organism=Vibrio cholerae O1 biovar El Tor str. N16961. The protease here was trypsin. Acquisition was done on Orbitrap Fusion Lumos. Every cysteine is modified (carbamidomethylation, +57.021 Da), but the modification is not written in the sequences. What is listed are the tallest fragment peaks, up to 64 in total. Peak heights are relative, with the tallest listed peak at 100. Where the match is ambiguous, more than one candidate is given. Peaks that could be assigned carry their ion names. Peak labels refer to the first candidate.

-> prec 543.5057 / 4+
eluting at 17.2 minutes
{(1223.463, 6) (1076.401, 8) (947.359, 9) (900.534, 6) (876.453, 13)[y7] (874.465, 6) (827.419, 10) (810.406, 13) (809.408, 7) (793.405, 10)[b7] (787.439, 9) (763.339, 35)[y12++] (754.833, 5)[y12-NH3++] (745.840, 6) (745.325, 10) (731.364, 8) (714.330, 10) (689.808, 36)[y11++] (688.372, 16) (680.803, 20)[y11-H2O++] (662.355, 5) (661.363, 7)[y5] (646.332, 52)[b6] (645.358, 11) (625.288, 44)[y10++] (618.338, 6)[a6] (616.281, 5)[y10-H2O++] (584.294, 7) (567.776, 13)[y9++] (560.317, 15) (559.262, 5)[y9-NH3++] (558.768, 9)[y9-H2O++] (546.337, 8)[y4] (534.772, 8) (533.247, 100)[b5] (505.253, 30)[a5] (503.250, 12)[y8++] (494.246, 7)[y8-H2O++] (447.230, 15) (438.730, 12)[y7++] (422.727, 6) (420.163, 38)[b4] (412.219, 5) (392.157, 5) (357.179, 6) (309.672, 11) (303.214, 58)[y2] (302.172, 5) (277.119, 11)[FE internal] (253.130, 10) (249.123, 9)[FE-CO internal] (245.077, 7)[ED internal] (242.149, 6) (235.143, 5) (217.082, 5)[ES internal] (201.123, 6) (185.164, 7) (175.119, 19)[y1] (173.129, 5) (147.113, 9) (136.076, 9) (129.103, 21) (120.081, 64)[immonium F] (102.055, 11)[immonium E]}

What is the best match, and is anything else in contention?
[Gln->pyro-Glu]-QGHNILFEDEESQDKDKR - 99%

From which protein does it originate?
FixS-related protein (VC_1436, Q9KS25), residues 37 to 54.

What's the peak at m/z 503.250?
The ion at m/z 503.250 is y8++, corresponding to the last 8 residues (ESQDKDKR), charge 2+.